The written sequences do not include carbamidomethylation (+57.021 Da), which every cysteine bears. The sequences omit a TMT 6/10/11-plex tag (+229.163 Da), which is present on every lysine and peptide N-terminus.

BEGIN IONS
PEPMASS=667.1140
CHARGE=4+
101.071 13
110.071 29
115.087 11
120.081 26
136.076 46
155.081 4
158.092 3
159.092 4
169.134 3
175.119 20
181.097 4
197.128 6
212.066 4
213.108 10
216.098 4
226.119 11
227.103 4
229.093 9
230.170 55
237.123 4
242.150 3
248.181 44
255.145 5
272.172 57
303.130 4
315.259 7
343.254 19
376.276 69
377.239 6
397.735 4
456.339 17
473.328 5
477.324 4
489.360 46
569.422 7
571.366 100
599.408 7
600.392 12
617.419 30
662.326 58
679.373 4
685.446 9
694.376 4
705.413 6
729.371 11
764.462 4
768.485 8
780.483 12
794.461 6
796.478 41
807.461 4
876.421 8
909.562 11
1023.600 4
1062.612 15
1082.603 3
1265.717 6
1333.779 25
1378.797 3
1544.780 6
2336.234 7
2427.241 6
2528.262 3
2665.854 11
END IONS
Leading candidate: ILDPQINNNFGQSNTYQLK [near certain]
Modifications: only the fixed ones | Monoisotopic mass: 2664.4277 Da | Share of listed intensity explained: 56% | Backbone bonds with an ion: 11 of 18 | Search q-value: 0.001 | Source protein: Transmembrane protease serine 11A (TMPRSS11A, Q6ZMR5) | Position in protein: 57-75
Fragment ions:
376.276 y1
489.360 y2
617.419 y3
780.483 y4
1082.603 y7
343.254 b1
456.339 b2
571.366 b3
796.478 b5
909.562 b6
1023.600 b7
599.408 y3-H2O
600.392 y3-NH3
315.259 a1
768.485 a5
216.098 internal-QS
226.119 internal-PQ
229.093 internal-NN
242.150 internal-QI
303.130 internal-SNT
101.071 imm(Q)
120.081 imm(F)
136.076 imm(Y)
230.170 tag ion

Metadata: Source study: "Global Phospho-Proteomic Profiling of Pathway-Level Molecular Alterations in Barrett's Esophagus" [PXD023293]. The sample was sourced from Homo sapiens. Conditions of this sample: material: esophageal biopsy; multiplexed: Barrett's esophagus, paired adjacent normal and non-Barrett's control biopsies. Digestion enzyme: trypsin. The mass spectrometer was Q Exactive HF-X. Processing: isotope clusters collapsed and converted to charge 1; other peaks left as measured.